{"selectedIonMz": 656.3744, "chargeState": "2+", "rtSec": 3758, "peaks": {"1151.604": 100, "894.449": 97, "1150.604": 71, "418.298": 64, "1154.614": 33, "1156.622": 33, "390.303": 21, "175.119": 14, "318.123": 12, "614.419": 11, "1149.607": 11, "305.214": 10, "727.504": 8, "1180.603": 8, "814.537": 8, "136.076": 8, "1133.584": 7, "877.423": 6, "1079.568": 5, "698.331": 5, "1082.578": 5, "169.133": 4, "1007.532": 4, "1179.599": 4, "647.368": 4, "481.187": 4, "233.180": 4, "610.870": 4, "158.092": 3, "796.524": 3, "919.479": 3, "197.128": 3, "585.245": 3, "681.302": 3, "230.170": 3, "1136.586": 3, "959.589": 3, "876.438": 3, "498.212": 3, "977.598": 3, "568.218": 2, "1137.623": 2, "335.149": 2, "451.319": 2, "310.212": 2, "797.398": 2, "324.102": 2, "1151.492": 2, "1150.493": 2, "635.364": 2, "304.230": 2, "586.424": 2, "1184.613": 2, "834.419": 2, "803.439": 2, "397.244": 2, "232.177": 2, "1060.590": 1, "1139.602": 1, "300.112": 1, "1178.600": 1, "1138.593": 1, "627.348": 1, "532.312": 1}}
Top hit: (tmtpro)-LPVLSYC(cam)R, almost certain
PTMs: a TMTpro tag on the N-terminus and carbamidomethylation on C7
Formula: C53[13C]7H99N13[15N]2O15S
Monoisotopic mass: 1310.7341 Da
Error: +0.1 ppm
Matched intensity: 50%
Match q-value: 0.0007
Protein's organism: Mus musculus
Peaks accounted for:
136.08,imm. Y
158.09,y1-NH3
169.13,int. PV-CO
175.12,y1
197.13,int. PV
305.21,cleaved tag
310.21,int. PVL
318.12,y2-NH3
324.10,int. YC(cam)
335.15,y2
390.30,a1
397.24,int. PVLS
418.30,b1
481.19,y3-NH3
498.21,y3
568.22,y4-NH3
585.25,y4
586.42,a3
614.42,b3
647.37,precursor-H2O^2+
681.30,y5-NH3
698.33,y5
727.50,b4
796.52,b5-H2O
797.40,y6
814.54,b5
876.44,y7-H2O
877.42,y7-NH3
894.45,y7
959.59,b6-H2O
977.60,b6
1137.62,b7

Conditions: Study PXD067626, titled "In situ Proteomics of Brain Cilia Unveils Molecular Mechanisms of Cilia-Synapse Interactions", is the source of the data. Source organism: Mus musculus. The sample: extract: streptavidin-enriched biotinylated proteins; fraction: fraction 10. The peptides come from proteins digested with trypsin. Fragmentation was carried out by HCD.